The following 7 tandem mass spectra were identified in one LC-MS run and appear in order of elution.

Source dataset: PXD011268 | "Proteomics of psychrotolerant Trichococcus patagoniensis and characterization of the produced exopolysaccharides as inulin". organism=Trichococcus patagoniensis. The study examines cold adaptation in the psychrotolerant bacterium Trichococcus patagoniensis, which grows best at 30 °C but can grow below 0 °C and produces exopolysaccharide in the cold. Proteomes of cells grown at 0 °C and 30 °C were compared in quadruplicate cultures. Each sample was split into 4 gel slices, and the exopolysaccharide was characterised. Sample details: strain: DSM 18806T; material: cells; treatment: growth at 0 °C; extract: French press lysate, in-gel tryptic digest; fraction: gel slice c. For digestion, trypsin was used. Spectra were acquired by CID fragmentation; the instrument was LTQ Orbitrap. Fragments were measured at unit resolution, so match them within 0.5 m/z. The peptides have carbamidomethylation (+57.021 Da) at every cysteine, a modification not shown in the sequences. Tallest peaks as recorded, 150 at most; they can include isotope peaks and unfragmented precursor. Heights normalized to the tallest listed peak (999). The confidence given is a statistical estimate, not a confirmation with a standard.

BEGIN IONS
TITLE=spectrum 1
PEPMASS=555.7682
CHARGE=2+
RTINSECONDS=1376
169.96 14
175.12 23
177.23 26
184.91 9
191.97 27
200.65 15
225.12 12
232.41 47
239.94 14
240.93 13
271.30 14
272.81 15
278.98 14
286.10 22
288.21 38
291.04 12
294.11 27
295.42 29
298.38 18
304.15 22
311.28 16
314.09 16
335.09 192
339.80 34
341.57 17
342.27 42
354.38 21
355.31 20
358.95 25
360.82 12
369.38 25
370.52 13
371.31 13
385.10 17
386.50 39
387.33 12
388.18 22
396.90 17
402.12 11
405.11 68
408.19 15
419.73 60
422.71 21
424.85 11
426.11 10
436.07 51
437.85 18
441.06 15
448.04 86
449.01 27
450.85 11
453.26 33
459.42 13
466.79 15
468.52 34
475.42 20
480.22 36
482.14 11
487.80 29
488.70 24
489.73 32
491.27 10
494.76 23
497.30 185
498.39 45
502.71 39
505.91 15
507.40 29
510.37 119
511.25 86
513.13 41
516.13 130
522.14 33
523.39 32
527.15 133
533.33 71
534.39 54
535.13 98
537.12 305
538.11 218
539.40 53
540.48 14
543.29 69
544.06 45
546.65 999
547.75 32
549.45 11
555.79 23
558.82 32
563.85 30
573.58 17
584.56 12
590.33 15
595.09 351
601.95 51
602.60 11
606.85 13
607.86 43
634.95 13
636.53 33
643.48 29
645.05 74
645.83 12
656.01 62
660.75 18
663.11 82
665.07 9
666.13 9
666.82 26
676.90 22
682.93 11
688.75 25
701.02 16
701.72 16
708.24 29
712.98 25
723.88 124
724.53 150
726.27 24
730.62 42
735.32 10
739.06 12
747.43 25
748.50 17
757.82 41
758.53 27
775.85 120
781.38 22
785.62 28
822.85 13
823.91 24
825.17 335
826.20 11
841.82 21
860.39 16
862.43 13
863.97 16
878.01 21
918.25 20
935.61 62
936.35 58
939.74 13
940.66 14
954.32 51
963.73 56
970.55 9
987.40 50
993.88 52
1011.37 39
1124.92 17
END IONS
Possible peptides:
1. VGETEFICR | secure, 99%
Annotated peaks: 286.10 b3 | 335.09 y2 | 448.04 y3 | 449.01 y3 isotope | 497.30 y8-H2O^2 | 516.13 b5 | 546.65 precursor-H2O^2 | 595.09 y4 | 645.05 b6-H2O | 663.11 b6 | 723.88 y5 | 825.17 y6 | 826.20 y6 isotope | 918.25 b8-H2O | 954.32 y7 | 1011.37 y8

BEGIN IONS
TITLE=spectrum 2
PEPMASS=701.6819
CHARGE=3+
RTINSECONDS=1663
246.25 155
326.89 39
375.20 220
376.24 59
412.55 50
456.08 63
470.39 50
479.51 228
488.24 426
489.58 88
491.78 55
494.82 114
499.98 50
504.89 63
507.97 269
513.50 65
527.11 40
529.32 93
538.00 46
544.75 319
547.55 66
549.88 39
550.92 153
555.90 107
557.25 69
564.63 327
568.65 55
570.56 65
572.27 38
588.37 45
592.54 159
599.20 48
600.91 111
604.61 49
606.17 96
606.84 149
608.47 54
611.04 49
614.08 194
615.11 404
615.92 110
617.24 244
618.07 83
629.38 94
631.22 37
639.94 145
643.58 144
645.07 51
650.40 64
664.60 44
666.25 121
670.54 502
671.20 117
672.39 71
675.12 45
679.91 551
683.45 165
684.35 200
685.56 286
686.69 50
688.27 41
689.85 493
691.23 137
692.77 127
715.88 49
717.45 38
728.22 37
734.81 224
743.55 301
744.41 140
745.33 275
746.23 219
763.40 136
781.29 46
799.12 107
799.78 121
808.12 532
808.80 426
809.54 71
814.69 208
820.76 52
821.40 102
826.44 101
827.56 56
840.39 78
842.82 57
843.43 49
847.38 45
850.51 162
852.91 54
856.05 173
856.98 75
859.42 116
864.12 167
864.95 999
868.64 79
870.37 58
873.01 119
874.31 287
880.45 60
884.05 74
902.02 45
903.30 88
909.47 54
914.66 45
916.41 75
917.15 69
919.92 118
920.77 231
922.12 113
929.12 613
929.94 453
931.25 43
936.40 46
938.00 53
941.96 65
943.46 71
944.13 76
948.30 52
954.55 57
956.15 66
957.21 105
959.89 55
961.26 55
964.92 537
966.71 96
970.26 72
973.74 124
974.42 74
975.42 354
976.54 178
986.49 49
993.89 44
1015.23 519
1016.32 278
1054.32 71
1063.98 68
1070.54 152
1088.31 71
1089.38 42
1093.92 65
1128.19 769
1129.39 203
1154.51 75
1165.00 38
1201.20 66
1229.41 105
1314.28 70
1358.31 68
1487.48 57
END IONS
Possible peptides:
1. GVDESEREILTEQEIEAR | secure, 99%
Annotated peaks: 246.25 y2 | 375.20 y3 | 376.24 y3 isotope | 488.24 y4 or b5 | 544.75 y9^2 | 555.90 b10-H2O^2 | 564.63 b10^2 | 615.11 b11^2 | 617.24 y5 or b6 | 666.25 y11^2 | 679.91 b12^2 | 734.81 b13-H2O^2 or y12-H2O^2 | 743.55 y12^2 or b13^2 | 745.33 y6 | 808.12 y13^2 or b14^2 | 856.05 b15-H2O^2 | 864.95 b15^2 | 874.31 y7 | 916.41 y15^2 | 929.12 b16^2 | 964.92 b17^2 | 975.42 y8 | 976.54 y8 isotope | 1015.23 b9 | 1016.32 b9 isotope | 1229.41 b11

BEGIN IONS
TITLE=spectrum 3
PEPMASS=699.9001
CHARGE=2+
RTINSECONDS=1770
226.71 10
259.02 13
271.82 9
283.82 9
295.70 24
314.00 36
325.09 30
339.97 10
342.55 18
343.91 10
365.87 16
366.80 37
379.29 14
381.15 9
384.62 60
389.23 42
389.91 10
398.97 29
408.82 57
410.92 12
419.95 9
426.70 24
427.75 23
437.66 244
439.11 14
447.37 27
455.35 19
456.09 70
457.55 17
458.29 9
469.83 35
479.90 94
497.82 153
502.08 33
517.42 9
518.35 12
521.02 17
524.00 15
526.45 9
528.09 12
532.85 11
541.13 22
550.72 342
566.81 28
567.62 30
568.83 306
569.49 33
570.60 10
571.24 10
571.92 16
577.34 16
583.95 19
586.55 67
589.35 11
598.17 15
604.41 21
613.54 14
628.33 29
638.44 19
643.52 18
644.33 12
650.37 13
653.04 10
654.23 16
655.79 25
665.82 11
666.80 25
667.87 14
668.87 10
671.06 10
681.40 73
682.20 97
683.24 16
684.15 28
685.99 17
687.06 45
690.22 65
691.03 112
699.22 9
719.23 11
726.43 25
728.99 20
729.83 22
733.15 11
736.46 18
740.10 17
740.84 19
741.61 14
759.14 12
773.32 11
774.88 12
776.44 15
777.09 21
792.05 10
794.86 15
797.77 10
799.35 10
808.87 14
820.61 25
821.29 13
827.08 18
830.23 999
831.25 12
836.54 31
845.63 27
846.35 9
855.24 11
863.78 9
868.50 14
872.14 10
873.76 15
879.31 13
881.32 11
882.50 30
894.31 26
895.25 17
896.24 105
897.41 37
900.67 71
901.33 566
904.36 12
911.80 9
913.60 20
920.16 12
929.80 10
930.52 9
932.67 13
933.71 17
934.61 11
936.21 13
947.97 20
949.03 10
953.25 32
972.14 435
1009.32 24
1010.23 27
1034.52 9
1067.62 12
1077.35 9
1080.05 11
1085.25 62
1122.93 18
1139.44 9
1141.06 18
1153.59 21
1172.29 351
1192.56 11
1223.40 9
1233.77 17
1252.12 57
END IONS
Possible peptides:
1. IISIAAPESQLEK | secure, 99%
Annotated peaks: 314.00 b3 | 398.97 a4 | 479.90 b5-H2O | 541.13 a6 | 586.55 y11^2 | 777.09 b8-H2O | 830.23 y7 | 831.25 y7 isotope | 901.33 y8 | 972.14 y9 | 1010.23 b10 | 1085.25 y10 | 1172.29 y11

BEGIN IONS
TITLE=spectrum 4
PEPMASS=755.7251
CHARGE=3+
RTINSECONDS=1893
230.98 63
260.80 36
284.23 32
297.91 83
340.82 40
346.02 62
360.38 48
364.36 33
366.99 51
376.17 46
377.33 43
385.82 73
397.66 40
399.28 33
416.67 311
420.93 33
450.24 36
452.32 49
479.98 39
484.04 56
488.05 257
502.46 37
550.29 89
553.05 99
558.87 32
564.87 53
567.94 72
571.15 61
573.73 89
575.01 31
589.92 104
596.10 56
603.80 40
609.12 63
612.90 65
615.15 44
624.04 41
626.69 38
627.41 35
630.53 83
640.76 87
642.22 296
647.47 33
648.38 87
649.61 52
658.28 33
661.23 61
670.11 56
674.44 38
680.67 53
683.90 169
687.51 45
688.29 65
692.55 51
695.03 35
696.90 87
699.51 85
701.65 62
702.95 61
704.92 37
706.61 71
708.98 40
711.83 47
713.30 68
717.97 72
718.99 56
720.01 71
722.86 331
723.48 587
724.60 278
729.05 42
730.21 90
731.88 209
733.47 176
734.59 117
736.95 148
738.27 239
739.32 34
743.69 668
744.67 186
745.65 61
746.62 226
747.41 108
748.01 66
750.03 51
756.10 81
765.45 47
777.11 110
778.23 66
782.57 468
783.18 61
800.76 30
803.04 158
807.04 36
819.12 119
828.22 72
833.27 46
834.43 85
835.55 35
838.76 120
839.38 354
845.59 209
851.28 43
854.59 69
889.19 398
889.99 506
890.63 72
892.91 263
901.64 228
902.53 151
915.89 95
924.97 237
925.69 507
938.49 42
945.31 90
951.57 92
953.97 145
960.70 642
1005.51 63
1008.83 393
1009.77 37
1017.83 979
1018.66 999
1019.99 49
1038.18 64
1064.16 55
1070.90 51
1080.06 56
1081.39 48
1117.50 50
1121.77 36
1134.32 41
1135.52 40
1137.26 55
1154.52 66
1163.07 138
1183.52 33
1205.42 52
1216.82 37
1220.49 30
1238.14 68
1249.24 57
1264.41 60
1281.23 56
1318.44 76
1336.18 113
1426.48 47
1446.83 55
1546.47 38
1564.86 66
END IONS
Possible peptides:
1. TEDAATITSEDALKTAALSTQK | secure, 99%
Annotated peaks: 416.67 b4 | 488.05 b5 or y14^3 | 640.76 y19^3 | 683.90 b7-H2O | 717.97 y7 | 723.48 b14^2 | 731.88 y14^2 | 782.57 y15^2 | 803.04 b8 | 819.12 y8 | 839.38 y16^2 | 845.59 b17^2 | 889.19 y17^2 | 889.99 b9 | 892.91 b18-H2O^2 | 901.64 b18^2 | 915.89 y18-H2O^2 | 924.97 y18^2 | 945.31 b19^2 | 960.70 y19^2 | 1008.83 y20-H2O^2 | 1017.83 y20^2

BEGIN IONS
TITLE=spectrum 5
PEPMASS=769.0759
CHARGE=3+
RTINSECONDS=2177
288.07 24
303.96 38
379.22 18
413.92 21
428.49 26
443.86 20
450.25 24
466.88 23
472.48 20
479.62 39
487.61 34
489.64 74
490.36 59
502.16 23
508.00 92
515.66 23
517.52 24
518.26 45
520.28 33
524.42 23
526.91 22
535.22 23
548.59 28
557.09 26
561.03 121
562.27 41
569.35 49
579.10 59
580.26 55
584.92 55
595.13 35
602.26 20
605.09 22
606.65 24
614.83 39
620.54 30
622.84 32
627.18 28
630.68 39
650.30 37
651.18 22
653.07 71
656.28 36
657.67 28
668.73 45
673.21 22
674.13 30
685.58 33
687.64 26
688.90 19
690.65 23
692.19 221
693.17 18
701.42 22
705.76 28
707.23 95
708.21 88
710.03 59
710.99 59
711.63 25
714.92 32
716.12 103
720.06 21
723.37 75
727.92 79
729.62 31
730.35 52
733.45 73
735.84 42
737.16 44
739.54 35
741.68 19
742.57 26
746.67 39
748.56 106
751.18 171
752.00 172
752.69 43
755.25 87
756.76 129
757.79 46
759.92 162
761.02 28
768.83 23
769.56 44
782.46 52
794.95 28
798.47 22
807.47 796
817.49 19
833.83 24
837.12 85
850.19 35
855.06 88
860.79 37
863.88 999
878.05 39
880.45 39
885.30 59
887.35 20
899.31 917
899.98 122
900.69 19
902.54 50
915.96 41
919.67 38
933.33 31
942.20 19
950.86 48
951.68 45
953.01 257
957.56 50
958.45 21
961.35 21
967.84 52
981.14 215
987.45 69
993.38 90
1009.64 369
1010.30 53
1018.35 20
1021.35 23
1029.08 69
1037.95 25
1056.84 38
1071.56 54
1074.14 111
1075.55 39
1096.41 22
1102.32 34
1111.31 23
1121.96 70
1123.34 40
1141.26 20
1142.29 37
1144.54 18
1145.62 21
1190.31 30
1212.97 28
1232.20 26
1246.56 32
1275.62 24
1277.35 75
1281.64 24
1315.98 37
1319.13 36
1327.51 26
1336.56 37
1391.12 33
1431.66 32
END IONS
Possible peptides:
1. GTEGYAISPETAGNKVDLELLK | secure, 99%
Annotated peaks: 288.07 b3 | 508.00 b5 | 692.19 b7 | 693.17 b7 isotope | 755.25 y14-H2O^2 or y14-NH3^2 | 807.47 y15^2 | 837.12 b17-H2O^2 | 855.06 y16-H2O^2 | 863.88 y16^2 | 899.31 y17^2 | 957.56 y8 | 958.45 y8 isotope | 981.14 y18^2 | 1009.64 y19^2 | 1074.14 y20^2

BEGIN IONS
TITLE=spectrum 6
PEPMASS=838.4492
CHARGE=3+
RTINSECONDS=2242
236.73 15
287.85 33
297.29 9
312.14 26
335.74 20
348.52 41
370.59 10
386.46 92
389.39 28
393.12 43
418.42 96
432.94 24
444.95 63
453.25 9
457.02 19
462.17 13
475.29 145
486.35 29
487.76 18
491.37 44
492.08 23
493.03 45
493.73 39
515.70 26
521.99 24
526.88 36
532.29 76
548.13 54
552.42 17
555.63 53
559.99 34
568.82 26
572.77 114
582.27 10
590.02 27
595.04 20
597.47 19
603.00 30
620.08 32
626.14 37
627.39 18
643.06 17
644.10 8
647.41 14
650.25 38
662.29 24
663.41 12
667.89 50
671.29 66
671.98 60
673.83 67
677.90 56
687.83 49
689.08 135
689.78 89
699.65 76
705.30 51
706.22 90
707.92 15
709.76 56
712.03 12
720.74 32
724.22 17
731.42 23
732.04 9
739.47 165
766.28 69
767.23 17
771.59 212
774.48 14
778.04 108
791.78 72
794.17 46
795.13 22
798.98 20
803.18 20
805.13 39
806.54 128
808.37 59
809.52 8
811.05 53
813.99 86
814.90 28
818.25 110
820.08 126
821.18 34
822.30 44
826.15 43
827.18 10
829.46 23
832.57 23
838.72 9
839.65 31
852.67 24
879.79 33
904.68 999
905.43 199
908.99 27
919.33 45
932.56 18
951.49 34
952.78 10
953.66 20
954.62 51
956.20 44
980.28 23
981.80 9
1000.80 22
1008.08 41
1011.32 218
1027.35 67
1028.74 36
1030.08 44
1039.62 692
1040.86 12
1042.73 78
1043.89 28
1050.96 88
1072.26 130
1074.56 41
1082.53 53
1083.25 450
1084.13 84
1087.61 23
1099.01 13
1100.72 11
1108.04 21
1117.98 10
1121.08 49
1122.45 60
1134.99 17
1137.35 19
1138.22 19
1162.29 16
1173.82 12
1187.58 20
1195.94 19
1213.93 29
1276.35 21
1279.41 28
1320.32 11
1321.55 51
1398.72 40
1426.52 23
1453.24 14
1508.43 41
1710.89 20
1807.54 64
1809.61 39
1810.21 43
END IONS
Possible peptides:
1. SNFSGNVPEAIAIQDIKTENLPR | probable, 90%
Annotated peaks: 475.29 b5-H2O | 706.22 b7 | 771.59 y21^3 | 820.08 b16-H2O^2 | 904.68 y16^2 | 1008.08 b19^2 | 1011.32 y18^2 | 1039.62 y19^2 | 1083.25 y20^2

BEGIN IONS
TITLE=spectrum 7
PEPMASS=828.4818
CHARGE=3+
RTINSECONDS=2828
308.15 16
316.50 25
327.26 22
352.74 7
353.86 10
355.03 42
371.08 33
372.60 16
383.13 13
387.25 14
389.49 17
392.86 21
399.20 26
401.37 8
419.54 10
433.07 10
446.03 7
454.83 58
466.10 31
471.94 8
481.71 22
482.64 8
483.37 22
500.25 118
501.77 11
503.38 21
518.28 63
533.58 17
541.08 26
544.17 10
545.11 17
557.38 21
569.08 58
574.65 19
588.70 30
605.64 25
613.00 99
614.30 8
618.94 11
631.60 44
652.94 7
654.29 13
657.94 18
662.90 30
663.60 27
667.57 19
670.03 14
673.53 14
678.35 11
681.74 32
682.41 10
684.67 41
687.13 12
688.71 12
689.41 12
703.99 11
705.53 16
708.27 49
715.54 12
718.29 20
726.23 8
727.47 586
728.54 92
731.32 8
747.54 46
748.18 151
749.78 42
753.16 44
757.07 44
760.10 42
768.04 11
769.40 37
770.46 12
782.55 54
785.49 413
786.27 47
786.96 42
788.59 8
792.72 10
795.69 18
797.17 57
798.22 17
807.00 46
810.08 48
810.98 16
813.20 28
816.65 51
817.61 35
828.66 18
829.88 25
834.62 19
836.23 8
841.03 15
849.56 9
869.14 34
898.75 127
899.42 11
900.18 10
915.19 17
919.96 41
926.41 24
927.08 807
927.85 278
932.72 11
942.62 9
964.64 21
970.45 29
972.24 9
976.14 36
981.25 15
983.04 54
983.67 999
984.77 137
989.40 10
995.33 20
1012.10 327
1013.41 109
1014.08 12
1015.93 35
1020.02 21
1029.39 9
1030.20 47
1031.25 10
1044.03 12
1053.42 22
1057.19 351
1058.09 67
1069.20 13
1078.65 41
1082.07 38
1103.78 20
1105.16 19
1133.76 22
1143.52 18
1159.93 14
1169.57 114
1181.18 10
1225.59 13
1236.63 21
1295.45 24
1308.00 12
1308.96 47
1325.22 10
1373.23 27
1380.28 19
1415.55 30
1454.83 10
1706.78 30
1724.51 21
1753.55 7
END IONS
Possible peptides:
1. EIKFIGGAVDEPVRPFVAILGGAK | secure, 99%
Annotated peaks: 500.25 b4-H2O | 518.28 b4 | 631.60 b5 | 662.90 y13^2 | 727.47 y14^2 | 748.18 y22^3 or b14-NH3^2 | 816.65 b8 | 898.75 y18^2 | 927.08 y19^2 | 983.67 y20^2 | 1013.41 b10-NH3 | 1057.19 y21^2 | 1133.76 b22^2 | 1169.57 b23^2